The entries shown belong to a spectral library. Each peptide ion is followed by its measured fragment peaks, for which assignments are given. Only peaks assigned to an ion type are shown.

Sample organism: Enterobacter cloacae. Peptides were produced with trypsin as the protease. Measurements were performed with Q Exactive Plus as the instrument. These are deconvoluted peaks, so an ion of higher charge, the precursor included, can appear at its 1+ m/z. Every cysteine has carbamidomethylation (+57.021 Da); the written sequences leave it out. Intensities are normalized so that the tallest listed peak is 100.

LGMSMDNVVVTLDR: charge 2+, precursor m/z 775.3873
171.1131 8 "b_2"
175.1194 25 "y_1"
187.1444 12 "int. TL-CO"
215.1395 26 "int. TL"
290.1462 7 "y_2"
371.1761 12 "b_4-H2O"
389.1895 9 "b_4"
403.2292 11 "y_3"
504.2791 43 "y_4"
603.3481 51 "y_5"
702.4164 100 "y_6"
801.4885 25 "y_7"
915.5322 43 "y_8"
1030.5549 91 "y_9"
1161.5962 57 "y_10"
1248.6281 72 "y_11"
1436.6853 7 "y_13"
Confidence in the match: 99%

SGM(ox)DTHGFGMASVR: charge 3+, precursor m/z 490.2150
104.0536 41 "imm M"
110.0720 67 "imm H"
117.0665 39 "a_2"
120.0814 69 "imm F"
145.0612 29 "b_2"
175.1195 100 "y_1"
432.2573 67 "y_4"
620.3251 43 "y_6"
824.4107 51 "y_8"
961.4742 28 "y_9"
1317.6003 34 "y_13-CH4SO"
1324.5833 20 "y_12"
1381.6030 38 "y_13"
Confidence in the match: 99%

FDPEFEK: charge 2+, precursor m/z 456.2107
70.0661 18 "imm P"
84.0817 6 "imm K-NH3"
102.0558 2 "imm E"
120.0815 89 "imm F"
129.1029 9 "y_1-H2O"
130.0868 4 "y_1-NH3"
147.1134 12 "y_1"
199.1083 6 "int. PE-CO"
227.1036 17 "int. PE"
235.1086 34 "a_2"
258.1461 4 "y_2-H2O"
263.1036 18 "b_2"
276.1565 5 "y_2"
277.1195 4 "int. EF"
342.1323 2 "int. DPE"
374.1724 11 "int. PEF"
423.2254 21 "y_3"
503.2161 10 "int. PEFE"
534.2579 4 "y_4-H2O"
552.2681 9 "y_4"
631.3095 2 "y_5-H2O"
649.3221 100 "y_5"
764.3489 6 "y_6"
Confidence in the match: 99%